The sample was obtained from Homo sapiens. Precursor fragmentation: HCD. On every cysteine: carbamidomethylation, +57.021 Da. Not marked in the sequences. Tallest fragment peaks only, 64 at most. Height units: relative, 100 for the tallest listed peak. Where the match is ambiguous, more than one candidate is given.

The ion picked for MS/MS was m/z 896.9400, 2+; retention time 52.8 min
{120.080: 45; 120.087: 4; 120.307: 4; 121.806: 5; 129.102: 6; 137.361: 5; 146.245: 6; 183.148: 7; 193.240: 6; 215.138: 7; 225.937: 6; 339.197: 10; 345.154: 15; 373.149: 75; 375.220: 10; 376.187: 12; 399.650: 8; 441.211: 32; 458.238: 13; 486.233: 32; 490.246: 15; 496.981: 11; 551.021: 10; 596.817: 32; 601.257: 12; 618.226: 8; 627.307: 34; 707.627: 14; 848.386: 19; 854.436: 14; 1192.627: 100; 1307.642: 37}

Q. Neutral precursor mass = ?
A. In daltons, 1791.865, from (m/z − 1.00728) × 2.

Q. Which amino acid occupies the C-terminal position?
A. Leucine or isoleucine (L/I).

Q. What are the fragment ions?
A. 375.220 [y3 +KDL]; 490.246 [y4 +D]; 627.307 [y5 +H]; 854.436 [y7 +NL]; 1192.627 [y10 +PLQ]; 596.817 [y10++]; 1307.642 [y11 +D]; 373.149 [b3 +(-17.03)-QNF]; 486.233 [b4 +I]; 601.257 [b5 +D]; 345.154 [a3]; 458.238 [a4]; 376.187 [int(FID)]; 120.080 [imm F]

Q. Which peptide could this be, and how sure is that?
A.
- (-17.03)-QNFIDPLQNLHDKDL, high, 99%

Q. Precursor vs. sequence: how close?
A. Computed m/z 896.9469, giving -7.6 ppm error.